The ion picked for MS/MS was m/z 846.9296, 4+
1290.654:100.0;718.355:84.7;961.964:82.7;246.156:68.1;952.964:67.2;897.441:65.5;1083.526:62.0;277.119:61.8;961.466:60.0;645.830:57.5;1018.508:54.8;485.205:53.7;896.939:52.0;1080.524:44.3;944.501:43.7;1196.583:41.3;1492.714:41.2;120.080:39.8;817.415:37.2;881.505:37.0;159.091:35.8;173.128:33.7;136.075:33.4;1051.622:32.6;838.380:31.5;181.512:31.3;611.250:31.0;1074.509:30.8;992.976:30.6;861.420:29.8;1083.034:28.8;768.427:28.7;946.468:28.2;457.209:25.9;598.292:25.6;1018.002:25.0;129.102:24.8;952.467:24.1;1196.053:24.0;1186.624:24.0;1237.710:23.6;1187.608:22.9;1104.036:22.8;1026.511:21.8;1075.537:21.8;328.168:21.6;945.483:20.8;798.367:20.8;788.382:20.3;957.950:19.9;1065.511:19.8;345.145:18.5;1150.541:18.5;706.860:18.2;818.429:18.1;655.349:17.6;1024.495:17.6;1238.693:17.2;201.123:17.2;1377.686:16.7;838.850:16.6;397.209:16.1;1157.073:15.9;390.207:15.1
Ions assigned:
136.075 → Imm-Y
159.091 → Imm-W
345.145 → y2+
611.250 → y4+
655.349 → b6+
768.427 → b7+
881.505 → b8+
992.976 → y17++
1051.622 → b10+
1065.511 → y18-H2O++
1074.509 → y18++
1196.053 → y20++
1237.710 → b11+
Possible sequences:
#1 KVSPNELILGWYATGHDITEHSVLIHEYY (confidence 90%)
Molecular formula: C157H230N38O46
Precursor mass error: +2.0 ppm
Bonds covered: 9 of 28
Protein match: Eukaryotic translation initiation factor 3 subunit F (EIF3F, O00303)
Protein's organism: Homo sapiens
Neutral mass: 3383.689 Da
Peptide ends: one end was not made by the enzyme

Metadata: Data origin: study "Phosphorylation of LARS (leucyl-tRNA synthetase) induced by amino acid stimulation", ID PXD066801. Organism: Homo sapiens. Sample details: strain: HEK293T; material: cells; genotype: overexpression of FLAG-tagged LARS; extract: anti-FLAG affinity purification, in-gel digest of LARS band. Proteins were cut into peptides with trypsin. Measured on Orbitrap Eclipse.